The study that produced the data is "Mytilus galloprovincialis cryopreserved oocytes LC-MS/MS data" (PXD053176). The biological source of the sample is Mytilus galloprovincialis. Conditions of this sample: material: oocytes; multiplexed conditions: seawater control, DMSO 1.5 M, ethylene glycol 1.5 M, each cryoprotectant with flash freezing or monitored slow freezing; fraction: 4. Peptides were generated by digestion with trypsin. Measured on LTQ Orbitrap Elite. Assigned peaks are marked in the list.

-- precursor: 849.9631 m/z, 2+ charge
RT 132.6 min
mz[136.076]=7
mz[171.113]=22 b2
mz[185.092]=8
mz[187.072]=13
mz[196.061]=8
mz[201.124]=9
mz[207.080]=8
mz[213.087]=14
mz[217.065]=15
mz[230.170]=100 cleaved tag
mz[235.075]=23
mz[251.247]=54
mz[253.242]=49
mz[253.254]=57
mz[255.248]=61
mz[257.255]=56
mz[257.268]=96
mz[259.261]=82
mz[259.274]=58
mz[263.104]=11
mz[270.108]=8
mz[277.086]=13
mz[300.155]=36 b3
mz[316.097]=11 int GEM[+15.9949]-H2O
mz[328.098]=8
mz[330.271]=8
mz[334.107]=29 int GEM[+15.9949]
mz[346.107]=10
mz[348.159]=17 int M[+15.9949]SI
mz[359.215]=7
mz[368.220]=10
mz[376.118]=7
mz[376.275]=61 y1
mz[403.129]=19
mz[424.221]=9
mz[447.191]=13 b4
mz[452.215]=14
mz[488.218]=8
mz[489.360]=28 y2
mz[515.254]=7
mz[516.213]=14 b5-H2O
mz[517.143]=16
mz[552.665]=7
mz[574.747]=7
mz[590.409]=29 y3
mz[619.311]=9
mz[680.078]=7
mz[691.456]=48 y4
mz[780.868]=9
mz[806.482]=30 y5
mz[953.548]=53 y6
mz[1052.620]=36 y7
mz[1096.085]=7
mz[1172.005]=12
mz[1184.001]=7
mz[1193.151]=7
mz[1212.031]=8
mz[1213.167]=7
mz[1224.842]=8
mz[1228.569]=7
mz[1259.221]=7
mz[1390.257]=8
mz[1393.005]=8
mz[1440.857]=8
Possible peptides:
#1 LGEM[+15.9949]SIVFDTTLK[+229.1629] (confident)
Modifications: oxidation on M4 and a TMT 6/10/11-plex tag on K13 | Elemental formula: C73[13C]4H128N15[15N]O24S | Calculated mass: 1697.9113 Da | Error: +0.2 ppm | Share of listed intensity explained: 37% | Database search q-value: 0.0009 | Protein: VWFD domain-containing protein (MGAL_10B092382A, A0A8B6HNF8) | Protein positions: 1494-1506 | Protein's organism: Mytilus galloprovincialis